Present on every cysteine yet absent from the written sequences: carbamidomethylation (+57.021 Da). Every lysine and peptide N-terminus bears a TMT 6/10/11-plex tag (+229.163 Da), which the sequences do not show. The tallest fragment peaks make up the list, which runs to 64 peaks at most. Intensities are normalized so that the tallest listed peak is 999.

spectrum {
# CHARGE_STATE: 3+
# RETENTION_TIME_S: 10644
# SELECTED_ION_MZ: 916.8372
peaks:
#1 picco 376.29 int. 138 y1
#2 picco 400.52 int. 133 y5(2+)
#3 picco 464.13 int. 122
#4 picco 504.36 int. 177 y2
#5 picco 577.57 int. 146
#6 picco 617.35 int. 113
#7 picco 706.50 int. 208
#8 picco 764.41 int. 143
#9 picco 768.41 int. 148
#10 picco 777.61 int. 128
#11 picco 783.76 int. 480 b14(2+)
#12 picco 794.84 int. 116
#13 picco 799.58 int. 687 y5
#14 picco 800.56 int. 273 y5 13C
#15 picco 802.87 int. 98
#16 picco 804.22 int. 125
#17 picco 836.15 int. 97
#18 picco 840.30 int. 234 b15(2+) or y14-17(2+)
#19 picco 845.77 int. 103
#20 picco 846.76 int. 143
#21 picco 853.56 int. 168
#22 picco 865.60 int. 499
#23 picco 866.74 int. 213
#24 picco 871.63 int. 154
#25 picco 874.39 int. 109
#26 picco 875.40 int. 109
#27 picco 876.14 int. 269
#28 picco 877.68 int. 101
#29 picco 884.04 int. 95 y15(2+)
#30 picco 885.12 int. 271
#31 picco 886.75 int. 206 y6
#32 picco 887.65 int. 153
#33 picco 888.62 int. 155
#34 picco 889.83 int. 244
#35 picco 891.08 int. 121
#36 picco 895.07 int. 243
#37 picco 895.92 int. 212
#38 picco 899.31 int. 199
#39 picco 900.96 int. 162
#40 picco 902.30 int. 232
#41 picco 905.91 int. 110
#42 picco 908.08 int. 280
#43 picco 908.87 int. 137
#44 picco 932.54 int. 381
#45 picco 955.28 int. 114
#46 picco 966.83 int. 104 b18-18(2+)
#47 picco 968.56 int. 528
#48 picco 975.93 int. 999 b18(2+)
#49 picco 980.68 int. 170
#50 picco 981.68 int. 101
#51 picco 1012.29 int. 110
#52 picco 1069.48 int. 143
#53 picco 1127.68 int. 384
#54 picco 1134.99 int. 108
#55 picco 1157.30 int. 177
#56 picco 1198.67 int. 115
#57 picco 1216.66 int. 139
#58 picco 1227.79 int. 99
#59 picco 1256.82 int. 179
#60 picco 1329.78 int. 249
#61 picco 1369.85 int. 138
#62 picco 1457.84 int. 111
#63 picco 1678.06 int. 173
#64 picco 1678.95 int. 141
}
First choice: GFGGAM(+15.99)TDATALNILALSPPTQK (90%)
Modified residues: oxidation on M6; Chemical formula: C116[13C]8H204N28[15N]2O37S; Explained intensity: 27%; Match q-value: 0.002; From protein: Lysosomal acid glucosylceramidase (Gba1, P17439); Protein positions: 99-121; Neutral mass: 2747.490 Da

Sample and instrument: Sampled organism(s): Mus musculus. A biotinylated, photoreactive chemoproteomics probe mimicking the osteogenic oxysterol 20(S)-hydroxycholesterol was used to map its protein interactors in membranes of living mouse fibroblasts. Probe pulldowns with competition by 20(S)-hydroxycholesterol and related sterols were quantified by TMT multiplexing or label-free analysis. Conditions of this sample: strain: NIH3T3; material: cell lysate; extract: biotinylated 20(S)-hydroxycholesterol probe pulldown; method: TMT10plex labelling, real-time search. Proteins were proteolysed with trypsin. Peptides were fragmented with CID. Fragments were measured at unit resolution, so match them within 0.5 m/z.